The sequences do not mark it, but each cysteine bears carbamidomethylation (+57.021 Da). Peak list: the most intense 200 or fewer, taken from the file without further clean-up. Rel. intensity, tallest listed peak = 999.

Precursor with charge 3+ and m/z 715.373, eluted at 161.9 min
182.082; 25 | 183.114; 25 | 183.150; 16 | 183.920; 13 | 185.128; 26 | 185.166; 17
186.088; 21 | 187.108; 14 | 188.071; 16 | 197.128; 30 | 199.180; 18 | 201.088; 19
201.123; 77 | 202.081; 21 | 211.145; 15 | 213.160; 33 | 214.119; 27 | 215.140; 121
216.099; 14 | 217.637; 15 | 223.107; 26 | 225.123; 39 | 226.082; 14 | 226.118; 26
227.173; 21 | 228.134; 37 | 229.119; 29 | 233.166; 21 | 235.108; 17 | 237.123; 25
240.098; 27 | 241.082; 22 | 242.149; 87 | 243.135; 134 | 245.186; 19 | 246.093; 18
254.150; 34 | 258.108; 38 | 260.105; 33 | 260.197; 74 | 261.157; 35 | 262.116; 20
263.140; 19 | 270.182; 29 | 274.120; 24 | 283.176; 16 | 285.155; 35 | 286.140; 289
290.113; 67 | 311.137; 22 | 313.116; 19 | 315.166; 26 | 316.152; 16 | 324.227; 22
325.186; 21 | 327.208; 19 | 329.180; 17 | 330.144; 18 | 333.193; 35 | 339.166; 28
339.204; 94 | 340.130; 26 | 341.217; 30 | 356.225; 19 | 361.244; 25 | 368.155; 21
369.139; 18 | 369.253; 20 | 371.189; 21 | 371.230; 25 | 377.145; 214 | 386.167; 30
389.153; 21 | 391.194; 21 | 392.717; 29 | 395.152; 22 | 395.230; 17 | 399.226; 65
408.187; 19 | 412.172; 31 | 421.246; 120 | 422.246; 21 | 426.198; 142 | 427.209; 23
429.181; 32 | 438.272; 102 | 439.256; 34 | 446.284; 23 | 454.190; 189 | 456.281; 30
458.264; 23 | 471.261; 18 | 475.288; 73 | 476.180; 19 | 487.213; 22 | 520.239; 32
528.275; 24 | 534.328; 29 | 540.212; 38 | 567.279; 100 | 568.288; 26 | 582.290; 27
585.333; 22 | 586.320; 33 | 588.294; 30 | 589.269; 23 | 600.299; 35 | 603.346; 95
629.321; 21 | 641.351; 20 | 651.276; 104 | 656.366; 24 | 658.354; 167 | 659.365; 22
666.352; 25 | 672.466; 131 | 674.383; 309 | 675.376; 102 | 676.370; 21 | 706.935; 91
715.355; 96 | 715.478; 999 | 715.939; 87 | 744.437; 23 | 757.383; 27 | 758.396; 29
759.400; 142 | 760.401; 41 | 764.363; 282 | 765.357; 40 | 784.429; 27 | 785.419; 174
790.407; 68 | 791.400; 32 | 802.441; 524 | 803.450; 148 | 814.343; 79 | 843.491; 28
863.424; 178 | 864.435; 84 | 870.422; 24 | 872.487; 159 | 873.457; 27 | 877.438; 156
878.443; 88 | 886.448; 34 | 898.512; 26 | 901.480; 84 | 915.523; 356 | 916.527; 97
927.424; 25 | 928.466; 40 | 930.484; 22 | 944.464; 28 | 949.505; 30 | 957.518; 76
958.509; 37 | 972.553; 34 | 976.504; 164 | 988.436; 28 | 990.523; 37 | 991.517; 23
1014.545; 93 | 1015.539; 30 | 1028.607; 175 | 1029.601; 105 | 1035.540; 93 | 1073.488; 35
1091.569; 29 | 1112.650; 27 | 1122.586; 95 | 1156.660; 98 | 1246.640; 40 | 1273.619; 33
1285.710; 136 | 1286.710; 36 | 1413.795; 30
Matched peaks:
- 260.197: y2
- 361.244: y3
- 475.288: y4
- 603.346: y5
- 674.383: y6
- 802.441: y7
- 915.523: y8
- 458.264: y8 2+
- 1028.607: y9
- 1156.660: y10
- 1285.710: y11
- 873.457: y15 2+
- 286.140: b2
- 399.226: b3
- 600.299: b5
- 988.436: b8
- 585.333: y5-H2O
- 586.320: y5-NH3
- 656.366: y6-H2O
- 329.180: y6-NH3 2+
- 784.429: y7-H2O
- 785.419: y7-NH3
- 392.717: y7-H2O 2+
- 582.290: b5-H2O
- 371.230: a3
- 315.166: internal LNS
- 368.155: internal QEQ-H2O
- 386.167: internal QEQ
- 476.180: internal SMQE
- 803.450: y7 isotope
- 916.527: y8 isotope
- 1286.710: y11 isotope
What it could be:
1. (carb)-LELNSMQEQLIQAQNTLK - 99%
Modifications: carbamylation on the N-terminus
Formula: C90H154N26O32S
Monoisotopic mass: 2143.0943 Da
Explained intensity: 28%
Bond coverage: 13 of 17
Protein match: Early endosome antigen 1 (EEA1, Q15075)
Location: 931-948
Neutral mass: 2143.097 Da

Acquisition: Sample organism: Homo sapiens. The sample: run type: fraction series; material: cell lysate tryptic digest; method: 2D SCX-RP UHPLC-MS/MS, long gradients; fraction: SCX flow-through. Digestion was done with trypsin. The fragments were produced by HCD.